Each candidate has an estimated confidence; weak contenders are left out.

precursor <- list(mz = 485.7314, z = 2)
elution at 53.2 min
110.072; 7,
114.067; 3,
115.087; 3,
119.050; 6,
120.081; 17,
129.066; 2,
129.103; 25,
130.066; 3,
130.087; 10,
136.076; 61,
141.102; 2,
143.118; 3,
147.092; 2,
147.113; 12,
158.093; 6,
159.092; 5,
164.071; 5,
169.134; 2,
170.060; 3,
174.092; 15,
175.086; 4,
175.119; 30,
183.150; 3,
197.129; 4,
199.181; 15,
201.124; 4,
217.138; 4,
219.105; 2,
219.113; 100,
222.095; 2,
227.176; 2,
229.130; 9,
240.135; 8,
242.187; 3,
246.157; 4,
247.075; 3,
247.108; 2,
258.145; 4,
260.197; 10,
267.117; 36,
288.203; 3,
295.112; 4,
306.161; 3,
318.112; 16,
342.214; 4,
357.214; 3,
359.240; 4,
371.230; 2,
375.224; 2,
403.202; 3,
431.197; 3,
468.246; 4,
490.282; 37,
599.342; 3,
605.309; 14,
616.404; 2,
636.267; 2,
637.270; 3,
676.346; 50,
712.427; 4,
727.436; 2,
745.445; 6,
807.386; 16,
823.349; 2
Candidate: YMADMIAR
Posterior probability: 0.99
Calculated mass: 969.4412 Da
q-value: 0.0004
Peak annotations: Y immonium (136.076); y1-NH3 (158.093); y1 (175.119); y2-NH3 (229.130); y2 (246.157); internal DM (247.075); a2 (267.117); b2 (295.112); internal MAD (318.112); y3-NH3 (342.214); y3 (359.240); internal ADMI (431.197); y4 (490.282); y5 (605.309); y6 (676.346); y7 (807.386)

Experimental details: The sample derives from Mus musculus. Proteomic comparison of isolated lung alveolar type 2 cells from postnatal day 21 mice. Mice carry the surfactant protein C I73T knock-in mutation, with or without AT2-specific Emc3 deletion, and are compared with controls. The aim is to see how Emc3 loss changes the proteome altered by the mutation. Experimental condition: strain: C57BL/6J; material: isolated lung alveolar type 2 cells; genotype: wild type (WT/CreERT). The peptides result from digestion with trypsin. Instrument: Q Exactive HF, HCD.